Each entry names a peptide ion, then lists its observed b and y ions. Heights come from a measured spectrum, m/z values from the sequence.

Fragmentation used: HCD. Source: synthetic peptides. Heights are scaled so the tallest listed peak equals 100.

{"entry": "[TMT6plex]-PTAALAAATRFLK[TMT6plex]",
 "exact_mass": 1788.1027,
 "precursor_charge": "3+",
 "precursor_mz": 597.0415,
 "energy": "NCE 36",
 "masses": [376.276, 396.768, 428.271, 447.292, 482.811, 489.360, 499.308, 518.329, 553.848, 570.345, 577.348, 610.390, 636.428, 645.908, 650.882, 681.427, 683.429, 707.424, 731.951, 754.466, 792.529, 825.503, 896.540, 964.614, 1035.651, 1106.688],
 "heights": [97, 7, 17, 8, 7, 63, 26, 5, 13, 65, 58, 19, 100, 31, 15, 29, 52, 17, 43, 54, 5, 41, 19, 6, 10, 11],
 "assignment": ["y1", "y4(2+)", "b2", "y5(2+)", "y6(2+)", "y2", "b3", "y7(2+)", "y8(2+)", "b4", "b10(2+)", "y9(2+)", "y3", "y10(2+)", "b11(2+)", "y11(2+)", "b5", "b12(2+)", "y12(2+)", "b6", "y4", "b7", "b8", "y6", "y7", "y8"]}

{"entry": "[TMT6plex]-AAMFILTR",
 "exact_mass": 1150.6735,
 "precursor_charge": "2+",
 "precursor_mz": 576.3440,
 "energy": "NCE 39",
 "masses": [175.119, 276.167, 301.207, 372.244, 389.251, 502.335, 503.285, 649.403, 650.353, 763.437, 780.444, 851.481, 876.521],
 "heights": [67, 9, 24, 23, 6, 4, 46, 8, 100, 70, 12, 19, 20],
 "assignment": ["y1", "y2", "b1", "b2", "y3", "y4", "b3", "y5", "b4", "b5", "y6", "y7", "b6"]}

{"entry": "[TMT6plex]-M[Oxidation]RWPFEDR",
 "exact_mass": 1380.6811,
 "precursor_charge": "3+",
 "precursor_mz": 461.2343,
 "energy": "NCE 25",
 "masses": [175.119, 267.157, 290.146, 332.158, 360.197, 419.188, 482.257, 503.249, 546.779, 566.257, 604.292, 663.310, 849.389],
 "heights": [100, 27, 57, 20, 16, 10, 7, 8, 46, 19, 77, 56, 17],
 "assignment": ["y1", "b2(2+)", "y2", "y5(2+)", "b3(2+)", "y3", "b5(2+)", "y7(2+)", "b6(2+)", "y4", "b7(2+)", "y5", "y6"]}

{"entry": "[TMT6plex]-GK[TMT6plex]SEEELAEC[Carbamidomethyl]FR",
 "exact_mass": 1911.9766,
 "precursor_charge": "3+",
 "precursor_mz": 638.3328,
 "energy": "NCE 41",
 "masses": [175.119, 287.192, 322.187, 322.728, 366.244, 430.766, 482.218, 495.287, 559.808, 611.261, 616.350, 644.450, 651.869, 682.298, 716.390, 795.382, 813.903, 860.524, 924.424, 1053.467, 1118.609, 1182.510, 1231.693, 1269.542, 1302.731, 1431.773],
 "heights": [44, 7, 9, 4, 4, 16, 28, 30, 100, 8, 56, 1, 37, 19, 22, 23, 3, 1, 15, 14, 7, 5, 2, 9, 1, 1],
 "assignment": ["y1", "b1", "y2", "b2(2+)", "b3(2+)", "b4(2+)", "y3", "b5(2+)", "b6(2+)", "y4", "b7(2+)", "b2", "b8(2+)", "y5", "b9(2+)", "y6", "y11(2+)", "b4", "y7", "y8", "b6", "y9", "b7", "y10", "b8", "b9"]}

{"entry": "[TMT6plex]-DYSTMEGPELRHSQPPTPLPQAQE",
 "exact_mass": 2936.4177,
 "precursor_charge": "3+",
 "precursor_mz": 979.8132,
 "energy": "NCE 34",
 "masses": [148.060, 276.119, 345.197, 347.156, 508.260, 572.267, 595.292, 685.352, 696.340, 754.866, 782.404, 823.396, 827.381, 866.912, 930.941, 956.423, 980.505, 1013.445, 1027.994, 1077.557, 1078.518, 1127.044, 1183.586, 1239.540, 1352.624, 1860.875],
 "heights": [2, 5, 30, 5, 6, 29, 5, 1, 8, 7, 3, 4, 6, 10, 38, 13, 100, 5, 3, 7, 12, 2, 9, 3, 1, 2],
 "assignment": ["y1", "y2", "b1", "y3", "b2", "y5", "b3", "y6", "b4", "b11(2+)", "y7", "b12(2+)", "b5", "b13(2+)", "b14(2+)", "b6", "y9", "b7", "b16(2+)", "y10", "b17(2+)", "b18(2+)", "b19(2+)", "b9", "b10", "b14"]}

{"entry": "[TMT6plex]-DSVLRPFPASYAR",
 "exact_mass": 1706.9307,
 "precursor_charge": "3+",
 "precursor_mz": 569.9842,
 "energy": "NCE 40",
 "masses": [175.119, 246.156, 332.674, 345.197, 400.745, 409.219, 432.229, 449.271, 496.251, 522.806, 531.298, 532.785, 567.289, 571.332, 589.327, 606.851, 638.862, 644.382, 650.367, 664.341, 682.378, 731.898, 767.417, 811.410, 908.462],
 "heights": [93, 7, 7, 28, 26, 6, 44, 3, 14, 21, 100, 3, 17, 29, 2, 15, 2, 34, 27, 84, 33, 11, 8, 16, 78],
 "assignment": ["y1", "y2", "y6(2+)", "b1", "b5(2+)", "y3", "b2", "b6(2+)", "y4", "b7(2+)", "b3", "y9(2+)", "y5", "b8(2+)", "y10(2+)", "b9(2+)", "y11(2+)", "b4", "b10(2+)", "y6", "y12(2+)", "b11(2+)", "b12(2+)", "y7", "y8"]}

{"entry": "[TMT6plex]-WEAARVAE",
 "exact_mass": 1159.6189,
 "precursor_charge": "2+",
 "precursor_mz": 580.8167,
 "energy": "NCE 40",
 "masses": [148.060, 219.098, 308.674, 318.166, 416.250, 422.237, 471.772, 474.267, 507.290, 545.292, 616.341, 687.366, 745.384],
 "heights": [25, 27, 3, 2, 23, 66, 11, 7, 7, 51, 100, 31, 22],
 "assignment": ["y1", "y2", "y6(2+)", "y3", "b1", "b5(2+)", "b6(2+)", "y4", "b7(2+)", "b2", "y6", "b4", "y7"]}

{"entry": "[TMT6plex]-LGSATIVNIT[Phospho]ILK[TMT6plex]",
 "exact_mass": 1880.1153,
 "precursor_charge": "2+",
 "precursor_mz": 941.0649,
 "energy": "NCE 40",
 "masses": [343.254, 376.276, 400.276, 487.308, 489.360, 558.345, 602.444, 659.393, 772.477, 871.545, 985.588, 1098.672],
 "heights": [28, 100, 7, 19, 43, 16, 19, 47, 45, 35, 35, 10],
 "assignment": ["b1", "y1", "b2", "b3", "y2", "b4", "y3", "b5", "b6", "b7", "b8", "b9"]}

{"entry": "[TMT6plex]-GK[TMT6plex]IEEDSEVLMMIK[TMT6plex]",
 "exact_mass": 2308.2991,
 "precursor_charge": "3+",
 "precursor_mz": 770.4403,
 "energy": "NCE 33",
 "masses": [322.728, 376.276, 379.270, 443.792, 489.360, 508.313, 565.827, 609.343, 620.400, 673.864, 723.398, 751.441, 779.940, 845.460, 864.525, 910.981, 963.593, 967.523, 1130.646, 1179.668, 1346.720, 1445.789],
 "heights": [2, 38, 1, 8, 30, 8, 49, 13, 35, 100, 80, 38, 63, 24, 25, 6, 6, 3, 4, 8, 7, 4],
 "assignment": ["b2(2+)", "y1", "b3(2+)", "b4(2+)", "y2", "b5(2+)", "b6(2+)", "b7(2+)", "y3", "b8(2+)", "b9(2+)", "y4", "b10(2+)", "b11(2+)", "y5", "b12(2+)", "y6", "b13(2+)", "b6", "y8", "b8", "b9"]}

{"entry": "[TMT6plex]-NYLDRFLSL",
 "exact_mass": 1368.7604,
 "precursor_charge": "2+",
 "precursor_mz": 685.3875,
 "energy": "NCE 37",
 "masses": [132.102, 219.134, 344.213, 432.253, 446.248, 479.286, 507.276, 519.782, 576.324, 619.840, 620.361, 635.388, 735.387, 750.414, 863.499, 1026.562],
 "heights": [15, 62, 60, 17, 100, 20, 56, 36, 52, 47, 97, 94, 97, 19, 19, 28],
 "assignment": ["y1", "y2", "b1", "y7(2+)", "b5(2+)", "y4", "b2", "b6(2+)", "b7(2+)", "b8(2+)", "b3", "y5", "b4", "y6", "y7", "y8"]}